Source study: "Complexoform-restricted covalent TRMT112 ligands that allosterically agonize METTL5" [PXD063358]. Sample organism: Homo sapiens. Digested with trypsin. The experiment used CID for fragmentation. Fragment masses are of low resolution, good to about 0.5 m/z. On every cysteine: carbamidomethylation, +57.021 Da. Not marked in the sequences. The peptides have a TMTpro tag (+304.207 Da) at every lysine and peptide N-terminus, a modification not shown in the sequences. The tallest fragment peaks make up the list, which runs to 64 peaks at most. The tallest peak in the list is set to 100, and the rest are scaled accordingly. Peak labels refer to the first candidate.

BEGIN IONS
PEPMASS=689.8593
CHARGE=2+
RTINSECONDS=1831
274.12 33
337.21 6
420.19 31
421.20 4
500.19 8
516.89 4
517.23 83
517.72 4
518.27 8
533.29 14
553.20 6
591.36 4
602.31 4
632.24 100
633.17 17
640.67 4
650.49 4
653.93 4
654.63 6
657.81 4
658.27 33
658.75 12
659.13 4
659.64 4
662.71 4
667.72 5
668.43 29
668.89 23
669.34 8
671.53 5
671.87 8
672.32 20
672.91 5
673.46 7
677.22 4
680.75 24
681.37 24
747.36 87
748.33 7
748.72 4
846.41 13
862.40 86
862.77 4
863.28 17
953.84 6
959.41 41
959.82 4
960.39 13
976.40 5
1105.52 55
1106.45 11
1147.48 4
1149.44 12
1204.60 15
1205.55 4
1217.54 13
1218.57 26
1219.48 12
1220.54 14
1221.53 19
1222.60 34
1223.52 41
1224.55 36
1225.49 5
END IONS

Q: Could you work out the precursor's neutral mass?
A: Neutral mass = 2 × (m/z − 1.00728) = 1377.704 Da.

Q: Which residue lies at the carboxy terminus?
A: R, that is, arginine.

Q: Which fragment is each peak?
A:
- y2, 274.12
- b1, 420.19
- b1 M+1, 421.20
- y4-NH3, 500.19
- y4, 517.23
- b2, 533.29
- y5, 632.24
- y5 M+1, 633.17
- prec-H2O(2+), 680.75
- y6 or b4, 747.36
- y7, 846.41
- b5, 862.40
- y8, 959.41
- b6, 976.40
- b7, 1105.52
- b7 M+1, 1106.45
- b8, 1204.60
- b8 M+1, 1205.55

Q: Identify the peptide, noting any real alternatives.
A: DIVDDNEVR
How sure: 99%